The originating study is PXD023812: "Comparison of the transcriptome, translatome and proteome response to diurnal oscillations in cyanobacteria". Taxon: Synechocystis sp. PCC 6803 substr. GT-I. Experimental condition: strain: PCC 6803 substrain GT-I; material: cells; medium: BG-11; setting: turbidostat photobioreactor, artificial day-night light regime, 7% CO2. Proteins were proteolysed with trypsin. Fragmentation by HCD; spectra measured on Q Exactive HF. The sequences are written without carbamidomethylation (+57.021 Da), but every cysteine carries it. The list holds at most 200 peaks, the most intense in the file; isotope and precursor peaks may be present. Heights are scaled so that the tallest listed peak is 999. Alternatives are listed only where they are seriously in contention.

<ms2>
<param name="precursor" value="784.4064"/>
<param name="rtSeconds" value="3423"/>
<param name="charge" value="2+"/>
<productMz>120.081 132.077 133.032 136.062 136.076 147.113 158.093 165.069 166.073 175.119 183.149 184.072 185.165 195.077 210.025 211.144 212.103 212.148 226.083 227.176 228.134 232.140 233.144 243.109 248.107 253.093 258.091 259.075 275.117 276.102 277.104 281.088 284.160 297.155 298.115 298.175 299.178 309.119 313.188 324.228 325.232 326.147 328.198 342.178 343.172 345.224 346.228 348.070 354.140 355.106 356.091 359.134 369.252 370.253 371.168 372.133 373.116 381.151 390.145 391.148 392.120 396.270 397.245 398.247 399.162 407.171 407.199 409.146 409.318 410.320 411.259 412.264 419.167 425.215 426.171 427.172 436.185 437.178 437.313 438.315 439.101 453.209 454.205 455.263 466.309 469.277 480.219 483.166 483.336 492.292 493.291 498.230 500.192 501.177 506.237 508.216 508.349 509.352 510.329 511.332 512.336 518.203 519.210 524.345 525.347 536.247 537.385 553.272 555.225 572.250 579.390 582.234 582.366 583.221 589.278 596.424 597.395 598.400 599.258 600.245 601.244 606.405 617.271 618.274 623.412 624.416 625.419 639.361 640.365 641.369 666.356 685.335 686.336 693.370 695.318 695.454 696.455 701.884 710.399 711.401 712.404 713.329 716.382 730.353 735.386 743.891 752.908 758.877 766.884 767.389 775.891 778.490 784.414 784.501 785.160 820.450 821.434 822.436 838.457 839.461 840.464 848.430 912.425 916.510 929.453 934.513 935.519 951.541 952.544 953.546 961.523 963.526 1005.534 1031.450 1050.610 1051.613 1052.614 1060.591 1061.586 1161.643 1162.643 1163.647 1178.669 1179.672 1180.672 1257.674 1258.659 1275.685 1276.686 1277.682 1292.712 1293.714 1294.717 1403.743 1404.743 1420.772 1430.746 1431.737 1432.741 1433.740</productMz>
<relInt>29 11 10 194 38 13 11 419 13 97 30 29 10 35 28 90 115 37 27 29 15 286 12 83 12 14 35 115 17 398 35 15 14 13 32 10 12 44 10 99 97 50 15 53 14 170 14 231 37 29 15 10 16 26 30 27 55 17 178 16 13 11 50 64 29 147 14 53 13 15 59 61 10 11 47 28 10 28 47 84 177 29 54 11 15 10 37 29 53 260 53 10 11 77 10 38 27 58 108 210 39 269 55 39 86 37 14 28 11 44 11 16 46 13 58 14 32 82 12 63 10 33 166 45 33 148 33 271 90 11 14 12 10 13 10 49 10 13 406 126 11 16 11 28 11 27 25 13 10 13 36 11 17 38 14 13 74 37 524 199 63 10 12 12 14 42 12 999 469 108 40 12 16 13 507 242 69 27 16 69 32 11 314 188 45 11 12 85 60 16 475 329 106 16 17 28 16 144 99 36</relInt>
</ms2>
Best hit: M[+15.9949]QNQVLQAFFLGR (99%)
Elemental formula: C70H110N20O19S
Backbone bonds with an ion: 12 of 12
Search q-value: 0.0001
Order not fixed by the main ion series: none
Peak annotations: 175.12 [y1]; 232.14 [y2]; 345.22 [y3]; 492.29 [y4]; 639.36 [y5]; 710.40 [y6]; 838.46 [y7]; 951.54 [y8]; 1050.61 [y9]; 1178.67 [y10]; 1292.71 [y11]; 1420.77 [y12]; 276.10 [b2]; 390.15 [b3]; 518.20 [b4]; 617.27 [b5]; 730.35 [b6]; 929.45 [b8]; 158.09 [y1-NH3]; 328.20 [y3-NH3]; 693.37 [y6-NH3]; 821.43 [y7-NH3]; 934.51 [y8-NH3]; 1161.64 [y10-NH3]; 1275.69 [y11-NH3]; 1403.74 [y12-NH3]; 212.10 [b2-CH4SO]; 258.09 [b2-H2O]; 259.08 [b2-NH3]; 326.15 [b3-CH4SO]; 372.13 [b3-H2O]; 373.12 [b3-NH3]; 454.21 [b4-CH4SO]; 500.19 [b4-H2O]; 501.18 [b4-NH3]; 553.27 [b5-CH4SO]; 599.26 [b5-H2O]; 600.25 [b5-NH3]; 666.36 [b6-CH4SO]; 713.33 [b6-NH3]; 912.43 [b8-NH3]; 248.11 [a2]; 589.28 [a5]; 775.89 [p-NH3²⁺]; 228.13 [QV internal]; 243.11 [QN internal]; 313.19 [LQA internal]; 342.18 [NQV internal]; 371.17 [QNQ internal]; 455.26 [NQVL internal]; 469.28 [QVLQ internal]; 120.08 [F immonium]; 233.14 [y2 iso1]; 277.10 [b2 iso1]; 346.23 [y3 iso1]; 391.15 [b3 iso1]; 493.29 [y4 iso1]; 519.21 [b4 iso1]; 601.24 [b5-NH3 iso1]; 618.27 [b5 iso1]; 640.37 [y5 iso1]; 641.37 [y5 iso2]; 711.40 [y6 iso1]; 712.40 [y6 iso2]; 822.44 [y7-NH3 iso1]; 839.46 [y7 iso1]; 840.46 [y7 iso2]; 935.52 [y8-NH3 iso1]; 952.54 [y8 iso1]; 953.55 [y8 iso2]; 1051.61 [y9 iso1]; 1052.61 [y9 iso2]; 1162.64 [y10-NH3 iso1]; 1163.65 [y10-NH3 iso2]; 1179.67 [y10 iso1]; 1180.67 [y10 iso2]; 1276.69 [y11-NH3 iso1]; 1277.68 [y11-NH3 iso2]; 1293.71 [y11 iso1]; 1294.72 [y11 iso2]; 1404.74 [y12-NH3 iso1]